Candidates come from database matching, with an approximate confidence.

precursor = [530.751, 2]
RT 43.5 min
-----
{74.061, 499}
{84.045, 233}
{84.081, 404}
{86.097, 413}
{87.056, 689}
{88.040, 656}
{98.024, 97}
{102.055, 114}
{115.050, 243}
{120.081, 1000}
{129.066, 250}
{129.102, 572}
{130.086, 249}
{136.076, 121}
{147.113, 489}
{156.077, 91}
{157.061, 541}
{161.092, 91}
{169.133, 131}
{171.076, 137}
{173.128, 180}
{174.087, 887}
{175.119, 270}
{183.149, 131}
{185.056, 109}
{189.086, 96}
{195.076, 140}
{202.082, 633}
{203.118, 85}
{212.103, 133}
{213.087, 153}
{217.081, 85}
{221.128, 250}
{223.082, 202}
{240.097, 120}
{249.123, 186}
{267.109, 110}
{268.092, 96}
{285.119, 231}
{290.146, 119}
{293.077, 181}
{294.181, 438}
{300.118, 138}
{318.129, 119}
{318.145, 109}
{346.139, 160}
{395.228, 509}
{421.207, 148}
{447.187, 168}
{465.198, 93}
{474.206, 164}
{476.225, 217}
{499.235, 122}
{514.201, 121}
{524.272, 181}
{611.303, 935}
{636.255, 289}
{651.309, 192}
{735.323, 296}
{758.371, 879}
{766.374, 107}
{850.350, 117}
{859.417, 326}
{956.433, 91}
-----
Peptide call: NSTFSETFK
Match confidence: firm, 99%
Elemental formula: C47H69N11O17; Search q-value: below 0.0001; Observed mass: 1059.487 Da; Residues the ladder does not order: N1-S2
Annotated peaks: imm(F) (120.08), y5 (611.30), a2 (174.09), y6 (758.37), a1 (87.06), b2 (202.08), y1-H2O (129.10), y3 (395.23), imm(T) (74.06), y1 (147.11), y2 (294.18), imm(K-NH3) (84.08), y7 (859.42), int(TF-CO) (221.13), y1-NH3 (130.09), imm(E-H2O) (84.05), b3-H2O (285.12), int(TF) (249.12), y4 (524.27), y7-H2O^2+ (421.21), int(SET-H2O) (300.12), int(ST-H2O) (171.08), int(SET) (318.13), imm(E) (102.06), b2-NH3 (185.06), int(ST) (189.09), int(TFSE) (465.20), int(ST-CO) (161.09), int(SE) (217.08)

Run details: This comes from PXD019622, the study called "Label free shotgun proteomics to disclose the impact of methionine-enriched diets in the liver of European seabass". Sample organism: Dicentrarchus labrax. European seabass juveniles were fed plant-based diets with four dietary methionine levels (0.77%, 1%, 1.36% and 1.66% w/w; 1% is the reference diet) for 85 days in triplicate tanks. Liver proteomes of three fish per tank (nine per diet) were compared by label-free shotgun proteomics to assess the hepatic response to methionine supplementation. Sample conditions: material: liver; time: 85 days of feeding. The proteins had been digested by trypsin. Instrument: Q Exactive.